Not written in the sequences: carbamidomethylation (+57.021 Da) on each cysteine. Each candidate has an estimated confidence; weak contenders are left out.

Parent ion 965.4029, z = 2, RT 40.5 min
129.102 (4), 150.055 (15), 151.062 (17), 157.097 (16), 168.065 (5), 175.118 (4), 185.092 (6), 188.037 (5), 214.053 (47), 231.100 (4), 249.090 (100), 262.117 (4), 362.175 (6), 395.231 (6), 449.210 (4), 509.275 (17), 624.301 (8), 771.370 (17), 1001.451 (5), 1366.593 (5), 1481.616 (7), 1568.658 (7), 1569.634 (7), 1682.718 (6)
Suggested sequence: TM(+15.99)ISDSDYTEFDNFTK (confidence 99%)
Modifications: oxidation on M2; Chemical formula: C83H120N18O33S; Monoisotopic mass: 1928.7986 Da; Share of listed intensity explained: 61%; Backbone bonds with an ion: 9 of 15; Residues whose order the peaks leave open: T1-M2, S6-Y8, T9-E10, F14-K16
Ion assignments: b2 (249.09); y4 (509.28); y6 (771.37); y5 (624.30); y13 (1568.66); y12 (1481.62); b3 (362.18); b2-CH4SO (185.09); y3 (395.23); y8 (1001.45); y11 (1366.59); y1-H2O (129.10); b4 (449.21); internal TE (231.10)

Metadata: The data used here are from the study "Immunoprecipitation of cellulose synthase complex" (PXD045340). The sample was sourced from Arabidopsis thaliana. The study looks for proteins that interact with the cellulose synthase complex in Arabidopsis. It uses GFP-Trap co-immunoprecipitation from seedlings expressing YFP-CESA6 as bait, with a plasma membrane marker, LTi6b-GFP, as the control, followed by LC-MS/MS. Sample details: material: seedlings; genotype: expressing LTi6b-GFP; treatment: control bait LTi6b-GFP; time: 10 days old; extract: GFP-Trap immunoprecipitation, on-bead trypsin digest. Cleaved with trypsin. Acquisition: HCD on Q Exactive.